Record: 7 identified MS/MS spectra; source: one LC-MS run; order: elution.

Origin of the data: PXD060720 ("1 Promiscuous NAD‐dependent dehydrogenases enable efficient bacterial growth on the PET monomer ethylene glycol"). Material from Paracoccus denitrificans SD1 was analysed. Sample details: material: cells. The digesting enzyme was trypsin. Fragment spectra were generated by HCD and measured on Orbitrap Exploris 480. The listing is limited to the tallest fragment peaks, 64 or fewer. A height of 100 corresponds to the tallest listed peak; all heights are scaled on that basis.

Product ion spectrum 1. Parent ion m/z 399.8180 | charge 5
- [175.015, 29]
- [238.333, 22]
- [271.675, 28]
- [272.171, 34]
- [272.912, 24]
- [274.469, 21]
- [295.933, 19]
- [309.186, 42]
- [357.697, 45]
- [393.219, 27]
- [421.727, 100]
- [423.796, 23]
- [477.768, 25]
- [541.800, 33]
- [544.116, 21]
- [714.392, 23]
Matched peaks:
421.73 y9^2
357.70 y7^2
272.17 y2
541.80 b10^2
271.68 y5^2
393.22 y8^2
714.39 y7
Suggested sequence: AGKDKKPEVEAGAGDAAKPR
Estimated probability: 90%
Calculated mass: 1994.0545 Da
Bond coverage: 6 of 19
Protein match: Poly(R)-hydroxyalkanoic acid synthase, class I (Pden_0958, A1B0M5)
Order taken from the database: A1-E10, G14-D15, A16-K18, P19-R20

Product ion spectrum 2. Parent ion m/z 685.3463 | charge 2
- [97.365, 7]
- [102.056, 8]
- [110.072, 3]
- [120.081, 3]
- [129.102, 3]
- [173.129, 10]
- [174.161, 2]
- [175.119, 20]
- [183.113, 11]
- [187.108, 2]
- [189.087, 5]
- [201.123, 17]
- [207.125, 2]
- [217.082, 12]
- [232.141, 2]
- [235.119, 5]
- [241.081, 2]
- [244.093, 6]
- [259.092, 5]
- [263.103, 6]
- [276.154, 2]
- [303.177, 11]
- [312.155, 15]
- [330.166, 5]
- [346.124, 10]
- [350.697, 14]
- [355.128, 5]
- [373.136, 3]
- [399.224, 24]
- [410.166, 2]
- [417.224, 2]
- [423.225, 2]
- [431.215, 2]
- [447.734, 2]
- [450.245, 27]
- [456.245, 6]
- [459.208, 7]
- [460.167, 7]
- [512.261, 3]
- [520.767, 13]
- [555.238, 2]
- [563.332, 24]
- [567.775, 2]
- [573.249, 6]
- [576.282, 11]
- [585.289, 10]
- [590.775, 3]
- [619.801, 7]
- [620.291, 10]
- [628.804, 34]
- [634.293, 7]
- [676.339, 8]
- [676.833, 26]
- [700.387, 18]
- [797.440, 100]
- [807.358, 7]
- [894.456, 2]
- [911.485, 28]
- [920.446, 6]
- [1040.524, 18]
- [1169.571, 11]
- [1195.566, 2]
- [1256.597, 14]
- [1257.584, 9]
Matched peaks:
797.44 y6
628.80 y10^2
911.49 y7
450.25 y3
676.83 p-NH3^2
399.22 y6^2
563.33 y4
175.12 y1
700.39 y5
1040.52 y8
201.12 b2
312.16 b3-H2O
1256.60 y10
350.70 y5^2
520.77 y8^2
217.08 internal SE
303.18 y2
183.11 b2-H2O
576.28 y9-H2O^2
1169.57 y9
346.12 internal SEE
620.29 y10-NH3^2
173.13 a2
585.29 y9^2
102.06 imm(E)
676.34 p-H2O^2
459.21 b4
460.17 internal SEEN
619.80 y10-H2O^2
807.36 b7
573.25 b5
244.09 internal EN
920.45 b8
456.25 y7^2
189.09 internal SE-CO
235.12 internal PH
330.17 b3
259.09 internal EE
373.14 internal EEN
120.08 imm(F)
110.07 imm(H)
447.73 y7-NH3^2
431.22 a4
1195.57 b10
894.46 y7-NH3
207.13 internal PH-CO
241.08 internal EE-H2O
555.24 b5-H2O
Suggested sequence: ISEENPHLFQR
Estimated probability: 99%
Calculated mass: 1368.6786 Da
Bond coverage: 10 of 10
Protein match: Integration host factor subunit beta (ihfB, A1B8K9)
Order taken from the database: none

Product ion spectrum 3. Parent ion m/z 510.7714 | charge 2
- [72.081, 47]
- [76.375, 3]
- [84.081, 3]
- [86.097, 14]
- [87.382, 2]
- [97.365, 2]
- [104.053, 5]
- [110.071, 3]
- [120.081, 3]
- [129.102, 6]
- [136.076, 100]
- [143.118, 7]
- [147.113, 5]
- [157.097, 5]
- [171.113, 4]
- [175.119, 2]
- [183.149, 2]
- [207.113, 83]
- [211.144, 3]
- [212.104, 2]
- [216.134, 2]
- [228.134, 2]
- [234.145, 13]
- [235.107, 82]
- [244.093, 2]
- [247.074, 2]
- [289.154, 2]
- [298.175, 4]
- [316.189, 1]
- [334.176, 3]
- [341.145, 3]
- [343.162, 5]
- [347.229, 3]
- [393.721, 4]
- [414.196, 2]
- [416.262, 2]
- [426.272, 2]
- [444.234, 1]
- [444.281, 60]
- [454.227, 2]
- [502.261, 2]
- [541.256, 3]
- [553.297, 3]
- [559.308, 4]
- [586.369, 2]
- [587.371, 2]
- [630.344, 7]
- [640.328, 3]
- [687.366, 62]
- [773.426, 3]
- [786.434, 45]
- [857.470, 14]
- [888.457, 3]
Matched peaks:
136.08 imm(Y)
207.11 a2
235.11 b2
687.37 y7
444.28 y4
72.08 imm(V)
786.43 y8
857.47 y9
86.10 imm(L/I)
234.15 y2
630.34 y6
143.12 internal AV-CO
129.10 y1-H2O
343.16 internal VGAD
157.10 internal VG
147.11 y1
171.11 internal AV
298.18 internal PLS
559.31 y5
393.72 y8^2
84.08 imm(K-NH3)
341.15 internal GADP
334.18 b3
211.14 internal PL
347.23 y3
228.13 internal AVG
244.09 internal GAD
216.13 y2-H2O
183.15 internal PL-CO
426.27 y4-H2O
502.26 p-NH3^2
Suggested sequence: YAVGADPLSK
Estimated probability: 99%
Calculated mass: 1019.5288 Da
Bond coverage: 9 of 9
Protein match: Phosphoglucosamine mutase (glmM, A1AZG3)
Order taken from the database: none

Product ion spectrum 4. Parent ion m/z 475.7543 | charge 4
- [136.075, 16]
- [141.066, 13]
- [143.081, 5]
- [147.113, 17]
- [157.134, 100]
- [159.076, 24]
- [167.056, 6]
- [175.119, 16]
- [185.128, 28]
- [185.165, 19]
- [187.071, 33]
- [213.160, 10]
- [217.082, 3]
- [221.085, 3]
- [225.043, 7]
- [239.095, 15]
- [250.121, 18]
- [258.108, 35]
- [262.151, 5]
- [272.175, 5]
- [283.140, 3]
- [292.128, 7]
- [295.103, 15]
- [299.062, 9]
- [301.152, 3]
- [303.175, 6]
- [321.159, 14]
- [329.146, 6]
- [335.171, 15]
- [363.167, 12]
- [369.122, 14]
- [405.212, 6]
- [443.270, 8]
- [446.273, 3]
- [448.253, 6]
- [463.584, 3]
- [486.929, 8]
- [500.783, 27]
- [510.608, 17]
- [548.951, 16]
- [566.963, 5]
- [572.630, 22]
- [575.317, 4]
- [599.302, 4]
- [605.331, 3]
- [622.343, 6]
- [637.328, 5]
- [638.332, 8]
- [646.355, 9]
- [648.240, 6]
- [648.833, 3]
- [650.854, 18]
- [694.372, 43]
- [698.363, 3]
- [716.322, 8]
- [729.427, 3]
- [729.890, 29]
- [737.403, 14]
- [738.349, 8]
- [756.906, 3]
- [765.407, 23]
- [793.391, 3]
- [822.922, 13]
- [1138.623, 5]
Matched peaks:
157.13 a2
694.37 y13^2
258.11 internal ADA
187.07 internal AD
729.89 y14^2
185.13 b2
500.78 y9^2
159.08 internal AS
765.41 y15^2
572.63 y17^3
185.17 internal VL-CO
650.85 y12^2
250.12 y2
147.11 y1
510.61 y15^3
548.95 y16^3
321.16 y3
141.07 internal AS-H2O
822.92 y16^2
213.16 internal VL
486.93 y14^3
443.27 y8^2
622.34 y11^2
329.15 internal ADAA
143.08 internal AA
729.43 y7
301.15 internal GKD
Suggested sequence: ALADAASGKDDRPVLVACK
Estimated probability: 90%
Protein match: Transketolase (Pden_1275, A1B1I6)

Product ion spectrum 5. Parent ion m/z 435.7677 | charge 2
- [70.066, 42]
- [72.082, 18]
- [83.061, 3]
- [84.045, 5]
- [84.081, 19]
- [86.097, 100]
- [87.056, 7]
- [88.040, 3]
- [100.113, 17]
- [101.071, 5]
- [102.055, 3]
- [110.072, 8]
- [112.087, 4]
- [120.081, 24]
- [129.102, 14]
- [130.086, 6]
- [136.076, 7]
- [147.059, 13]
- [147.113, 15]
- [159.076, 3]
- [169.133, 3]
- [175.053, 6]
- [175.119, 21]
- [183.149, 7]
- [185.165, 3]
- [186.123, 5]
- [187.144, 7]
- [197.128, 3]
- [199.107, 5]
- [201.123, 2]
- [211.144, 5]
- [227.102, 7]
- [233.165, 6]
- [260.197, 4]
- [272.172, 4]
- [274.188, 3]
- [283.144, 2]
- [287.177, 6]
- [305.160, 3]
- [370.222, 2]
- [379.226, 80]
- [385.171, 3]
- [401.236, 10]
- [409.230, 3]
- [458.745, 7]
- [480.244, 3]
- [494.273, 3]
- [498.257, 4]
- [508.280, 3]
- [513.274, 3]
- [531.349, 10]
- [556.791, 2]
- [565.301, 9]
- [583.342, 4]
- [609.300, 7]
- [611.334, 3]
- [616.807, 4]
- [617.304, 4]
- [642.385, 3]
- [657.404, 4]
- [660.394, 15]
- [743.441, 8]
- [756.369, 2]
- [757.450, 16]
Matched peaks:
86.10 imm(L/I)
379.23 y7^2
70.07 imm(P)
84.08 imm(K-NH3)
757.45 y7
660.39 y6
147.11 y1
129.10 y1-H2O
531.35 y5
183.15 a2
227.10 internal PE
130.09 y1-NH3
84.05 imm(E-H2O)
199.11 internal PE-CO
211.14 b2
498.26 b5
260.20 y2
583.34 a6
159.08 internal GT
611.33 b6
480.24 b5-H2O
102.06 imm(E)
385.17 internal PEGT
642.39 y6-H2O
370.22 y7-H2O^2
Suggested sequence: LPEGTLLK
Estimated probability: 99%
Calculated mass: 869.5222 Da
Bond coverage: 6 of 7
Protein match: Glutathione-dependent peroxiredoxin (Pden_2325, A1B4H2)
Order taken from the database: G4-T5

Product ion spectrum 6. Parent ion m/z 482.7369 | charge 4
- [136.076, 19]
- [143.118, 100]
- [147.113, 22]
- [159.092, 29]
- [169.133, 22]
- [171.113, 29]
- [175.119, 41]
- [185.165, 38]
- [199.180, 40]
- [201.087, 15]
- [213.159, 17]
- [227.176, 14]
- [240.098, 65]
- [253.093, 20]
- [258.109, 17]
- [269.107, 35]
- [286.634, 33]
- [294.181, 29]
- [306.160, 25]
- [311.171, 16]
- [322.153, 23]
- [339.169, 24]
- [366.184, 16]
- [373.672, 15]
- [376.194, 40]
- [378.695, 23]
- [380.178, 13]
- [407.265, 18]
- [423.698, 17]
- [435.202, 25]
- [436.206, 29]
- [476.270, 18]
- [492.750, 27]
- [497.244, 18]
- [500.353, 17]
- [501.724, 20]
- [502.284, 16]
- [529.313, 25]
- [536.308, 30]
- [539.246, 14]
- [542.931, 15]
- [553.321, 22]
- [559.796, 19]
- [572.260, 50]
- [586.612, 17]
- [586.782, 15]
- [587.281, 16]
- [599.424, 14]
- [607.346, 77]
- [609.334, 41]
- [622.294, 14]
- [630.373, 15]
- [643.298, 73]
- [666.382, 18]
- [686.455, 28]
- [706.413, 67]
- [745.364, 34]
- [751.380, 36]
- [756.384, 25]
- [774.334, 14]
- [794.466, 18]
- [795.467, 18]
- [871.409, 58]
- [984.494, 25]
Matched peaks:
143.12 a2
643.30 y5
871.41 y7
572.26 y4
175.12 y1
745.36 y13^2
286.63 y4^2
171.11 b2
436.21 y7^2
492.75 y8^2
756.38 y6
984.49 y8
435.20 y3
306.16 y2
378.70 y6^2
322.15 y5^2
497.24 y13^3
586.61 y15^3
587.28 b11^2 13C
586.78 b11^2
542.93 y14^3
Suggested sequence: AVMHHDGPVIDIAHEMR
Estimated probability: 99%
Calculated mass: 1926.9193 Da
Bond coverage: 11 of 16
Protein match: DNA gyrase subunit A (gyrA, A1B8T7)
Order taken from the database: A1-V2, H5-V9

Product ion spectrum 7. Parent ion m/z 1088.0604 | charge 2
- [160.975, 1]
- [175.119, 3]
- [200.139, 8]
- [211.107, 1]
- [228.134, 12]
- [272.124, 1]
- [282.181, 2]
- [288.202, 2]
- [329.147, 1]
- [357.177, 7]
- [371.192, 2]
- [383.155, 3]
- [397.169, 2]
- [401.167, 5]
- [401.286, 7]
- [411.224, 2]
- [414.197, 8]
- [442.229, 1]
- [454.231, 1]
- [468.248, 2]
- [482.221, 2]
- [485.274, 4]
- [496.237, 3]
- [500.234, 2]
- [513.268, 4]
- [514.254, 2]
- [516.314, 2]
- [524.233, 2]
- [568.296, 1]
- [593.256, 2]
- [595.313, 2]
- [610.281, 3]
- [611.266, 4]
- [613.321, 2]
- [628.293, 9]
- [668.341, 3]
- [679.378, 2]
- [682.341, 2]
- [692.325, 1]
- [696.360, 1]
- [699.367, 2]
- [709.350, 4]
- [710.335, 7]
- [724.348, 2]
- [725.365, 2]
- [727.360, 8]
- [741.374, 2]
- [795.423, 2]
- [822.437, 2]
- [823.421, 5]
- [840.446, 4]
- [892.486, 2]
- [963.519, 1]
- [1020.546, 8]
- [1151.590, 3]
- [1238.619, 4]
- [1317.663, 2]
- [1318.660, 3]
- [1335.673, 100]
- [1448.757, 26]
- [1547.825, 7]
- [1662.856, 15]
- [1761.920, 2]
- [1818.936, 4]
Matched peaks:
1335.67 y12
1448.76 y13
1662.86 y15
228.13 b2
628.29 b6
1020.55 y9
727.36 b7
414.20 b4
200.14 a2
1547.83 y14
401.29 y3
357.18 b3
710.34 b7-NH3
823.42 b8-NH3
401.17 internal EGVD
485.27 a5
513.27 b5
1818.94 y17
1238.62 y11
611.27 b6-NH3
709.35 b7-H2O
840.45 b8
496.24 b5-NH3
175.12 y1
1151.59 y10
668.34 y12^2
1318.66 y12-H2O 13C
610.28 b6-H2O
679.38 y5
822.44 b8-H2O
892.49 y7
699.37 a7
397.17 b4-NH3
1317.66 y12-H2O
371.19 internal GVDV
288.20 y2
1761.92 y16
516.31 y4
963.52 y8
272.12 internal GVD
211.11 b2-NH3
Suggested sequence: NLEGVDVLPSMGANVYDILR
Estimated probability: 99%
Calculated mass: 2174.1042 Da
Bond coverage: 17 of 19
Protein match: Large ribosomal subunit protein uL4 (rplD, A1B028)
Order taken from the database: N1-L2, N14-V15